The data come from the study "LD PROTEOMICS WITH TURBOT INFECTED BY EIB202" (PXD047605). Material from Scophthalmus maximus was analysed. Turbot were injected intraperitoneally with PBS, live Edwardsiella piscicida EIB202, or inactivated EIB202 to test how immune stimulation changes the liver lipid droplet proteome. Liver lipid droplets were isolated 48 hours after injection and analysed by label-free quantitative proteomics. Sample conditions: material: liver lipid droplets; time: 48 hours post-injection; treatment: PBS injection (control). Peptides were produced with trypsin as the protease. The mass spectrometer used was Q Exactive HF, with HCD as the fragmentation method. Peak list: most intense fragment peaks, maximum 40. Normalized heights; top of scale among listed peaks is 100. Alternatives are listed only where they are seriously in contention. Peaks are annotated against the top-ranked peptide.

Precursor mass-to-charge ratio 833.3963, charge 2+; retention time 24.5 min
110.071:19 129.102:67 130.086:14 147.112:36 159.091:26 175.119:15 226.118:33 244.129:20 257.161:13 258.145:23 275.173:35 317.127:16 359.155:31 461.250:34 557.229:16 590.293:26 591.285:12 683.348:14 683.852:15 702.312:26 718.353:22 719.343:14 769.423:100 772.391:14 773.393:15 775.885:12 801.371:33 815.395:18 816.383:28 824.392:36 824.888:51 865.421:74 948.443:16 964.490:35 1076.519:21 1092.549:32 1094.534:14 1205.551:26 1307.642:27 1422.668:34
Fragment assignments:
mz,ion
147.112,y1
275.173,y2
461.250,y3
590.293,y4
718.353,y5
865.421,y6
964.490,y7
1092.549,y8
1307.642,y10
1422.668,y11
775.885,y12^2
244.129,b2
359.155,b3
702.312,b6
801.371,b7
948.443,b8
1205.551,b10
129.102,y1-18
130.086,y1-17
257.161,y2-18
258.145,y2-17
226.118,b2-18
557.229,b5-17
824.392,p-18^2
824.888,p-17^2
159.091,imm(W)
ID: DKDSQQVFQEWQK
P(correct): 0.99
Monoisotopic mass: 1664.7794 Da
Matched intensity: 72%
Measured neutral mass: 1664.778 Da
Residues whose order the peaks leave open: S4-Q5